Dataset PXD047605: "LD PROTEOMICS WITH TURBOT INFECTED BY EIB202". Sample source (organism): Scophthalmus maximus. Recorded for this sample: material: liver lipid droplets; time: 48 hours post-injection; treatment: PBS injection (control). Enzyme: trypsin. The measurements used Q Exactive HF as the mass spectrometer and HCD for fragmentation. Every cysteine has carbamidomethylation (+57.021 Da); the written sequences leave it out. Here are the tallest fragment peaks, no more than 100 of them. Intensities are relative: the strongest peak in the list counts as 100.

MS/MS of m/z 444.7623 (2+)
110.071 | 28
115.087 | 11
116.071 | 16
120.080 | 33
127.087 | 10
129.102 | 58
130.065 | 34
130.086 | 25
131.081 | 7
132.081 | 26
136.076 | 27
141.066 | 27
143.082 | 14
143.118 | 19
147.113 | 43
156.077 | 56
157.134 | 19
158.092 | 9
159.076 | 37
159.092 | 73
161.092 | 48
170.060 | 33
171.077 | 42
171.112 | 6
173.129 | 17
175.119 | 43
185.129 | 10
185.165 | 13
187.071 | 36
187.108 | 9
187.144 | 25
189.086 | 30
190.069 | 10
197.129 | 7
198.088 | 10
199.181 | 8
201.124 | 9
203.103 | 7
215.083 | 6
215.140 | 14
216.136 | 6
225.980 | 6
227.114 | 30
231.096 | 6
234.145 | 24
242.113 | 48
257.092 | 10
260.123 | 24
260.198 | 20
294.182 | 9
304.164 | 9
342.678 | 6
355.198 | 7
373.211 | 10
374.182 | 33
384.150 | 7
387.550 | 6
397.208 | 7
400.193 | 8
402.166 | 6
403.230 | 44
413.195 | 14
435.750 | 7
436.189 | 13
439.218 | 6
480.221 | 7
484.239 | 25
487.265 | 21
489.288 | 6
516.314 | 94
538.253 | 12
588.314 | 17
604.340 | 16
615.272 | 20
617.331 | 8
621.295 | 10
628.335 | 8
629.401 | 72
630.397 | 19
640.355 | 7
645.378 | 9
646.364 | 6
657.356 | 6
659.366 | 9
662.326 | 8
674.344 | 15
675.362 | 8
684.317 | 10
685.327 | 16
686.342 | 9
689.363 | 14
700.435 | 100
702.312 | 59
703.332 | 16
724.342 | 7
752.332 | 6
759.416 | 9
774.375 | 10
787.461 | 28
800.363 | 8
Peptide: TSALIVER
Posterior probability: 99%
Competing matches: none found
PTMs: none
Monoisotopic mass: 887.5076 Da
Precursor mass error: +2.7 ppm
Intensity explained: 30%
Cleavages seen: 7 of 7
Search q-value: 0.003
Observed mass: 887.510 Da
Peptide ends: one end was not made by the enzyme
Order taken from the database: none
Fragment matches: 175.119 y1+ +R, 304.164 y2+ +E, 403.230 y3+ +V, 516.314 y4+ +I, 629.401 y5+ +L, 700.435 y6+ +A, 787.461 y7+ +S, 189.086 b2+ +TS, 260.123 b3+ +A, 373.211 b4+ +L, 158.092 y1-NH3+, 171.077 b2-H2O+, 242.113 b3-H2O+, 355.198 b4-H2O+, 161.092 a2+, 435.750 prec-H2O++